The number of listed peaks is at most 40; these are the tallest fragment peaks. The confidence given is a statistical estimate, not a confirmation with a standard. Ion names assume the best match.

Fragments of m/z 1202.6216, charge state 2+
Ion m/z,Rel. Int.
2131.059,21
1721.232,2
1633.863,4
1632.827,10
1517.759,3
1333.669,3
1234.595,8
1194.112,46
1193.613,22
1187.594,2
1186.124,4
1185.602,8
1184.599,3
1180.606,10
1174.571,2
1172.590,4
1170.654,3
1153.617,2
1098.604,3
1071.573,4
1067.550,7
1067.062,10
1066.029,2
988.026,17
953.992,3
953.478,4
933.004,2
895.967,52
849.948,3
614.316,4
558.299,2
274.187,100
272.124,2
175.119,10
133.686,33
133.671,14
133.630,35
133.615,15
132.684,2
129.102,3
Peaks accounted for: 175.119 -> y1 +R, 274.187 -> y2 +V, 1234.595 -> y12, 1333.669 -> y13 +V, 895.967 -> y17 2+, 953.478 -> y18 2+ +D, 1067.062 -> y20 2+ +VK, 272.124 -> b3 +AAE, 614.316 -> b6 +VKD, 1071.573 -> b10, 1170.654 -> b11 +V, 2131.059 -> b21, 1066.029 -> b21 2+, 1153.617 -> b11-NH3, 1193.613 -> precursor-H2O 2+, 1194.112 -> precursor-NH3 2+
Candidate: AAEVKDTSLRVPSGCTGIVMDVR, probability 90%
Modified residues: none | Molecular formula: C100H174N30O34S2 | Explained intensity: 61% | Bond coverage: 7 of 22 | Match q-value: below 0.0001 | Protein match: DNA-directed RNA polymerase subunit beta (rpoB, B2UQY2) | Organism: Akkermansia muciniphila | Neutral mass: 2403.229 Da

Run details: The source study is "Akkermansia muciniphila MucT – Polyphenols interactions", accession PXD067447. Organism(s): Akkermansia muciniphila ATCC BAA-835. Sample details: strain: MucT (ATCC BAA-835); material: cells; medium: basal medium; treatment: vehicle control; time: 21 h. For digestion, trypsin was used. Spectra were acquired by HCD fragmentation; the instrument was Orbitrap Exploris 480.